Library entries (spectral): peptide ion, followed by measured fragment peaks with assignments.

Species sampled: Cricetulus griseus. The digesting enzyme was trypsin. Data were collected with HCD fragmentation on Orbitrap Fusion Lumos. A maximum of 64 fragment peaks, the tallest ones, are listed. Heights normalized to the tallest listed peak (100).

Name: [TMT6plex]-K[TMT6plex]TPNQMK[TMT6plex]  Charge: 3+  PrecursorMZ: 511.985
173.150,4
175.119,12
178.263,5
186.153,3
230.171,52 "intact tag"
248.181,18
280.221,10
294.218,9 "b1^2+"
322.729,5
330.745,20
344.742,13 "b2^2+"
376.277,24 "y1"
429.303,9
433.310,5
436.292,7
440.805,5
450.290,10 "b4^2+"
452.287,4
458.803,5
479.818,12
480.319,100
490.993,12
497.311,14
500.322,12
506.311,10 "precursor-NH3^3+"
507.318,15 "y2"
514.320,12 "b5^2+"
521.294,6
534.358,4
579.840,5 "b6^2+"
587.429,9 "b1"
588.846,6
608.325,7
618.349,6 "y3-NH3"
635.376,9 "y3"
652.893,9
657.423,5
667.399,4
668.402,7
679.901,4
680.401,6
681.903,7
688.412,20
688.477,4 "b2"
688.912,30
690.415,51
708.389,4
736.384,15
749.419,7 "y4"
794.417,5
801.504,8
802.504,8
804.513,7
805.511,11
846.472,27 "y5"
865.454,4
866.454,17
868.463,14
947.519,12 "y6"
1217.689,8
1219.693,6
1221.690,7
1223.710,5
1225.703,17
Probability: 0.99

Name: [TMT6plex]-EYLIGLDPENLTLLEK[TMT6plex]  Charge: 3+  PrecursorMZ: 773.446
120.081,51
136.076,13 "immonium Y"
155.082,10
159.092,9
169.134,8
175.119,10
178.258,18
178.264,20
183.149,14
197.129,10
199.108,10
201.124,9
211.144,9
215.139,9
226.119,10
227.103,16
229.119,8
230.170,100 "intact tag"
248.181,43
323.136,12 "int(PEN-H2O)"
340.163,10
341.146,17 "int(PEN)"
359.214,11 "b1"
376.196,9
376.277,88 "y1"
432.737,19
447.313,19
454.230,8 "int(PENL)"
468.256,24
473.329,9
487.309,14 "y2-H2O"
503.775,7
505.320,71 "y2"
522.277,20 "b2"
543.850,8
604.388,35
618.403,39 "y3"
635.361,39 "b3"
680.346,21
693.927,7
698.441,12
702.444,10
731.488,20 "y4"
741.933,9
748.445,33 "b4"
751.383,70
751.456,32
798.477,8
805.467,29 "b5"
832.536,22 "y5"
834.442,7
864.468,38
864.540,14
918.551,15 "b6"
921.474,11
935.505,35
960.485,8
961.488,13
1006.542,30
1022.522,20
1032.526,8
1033.578,78 "b7"
1093.559,20
1206.642,11
Probability: 0.99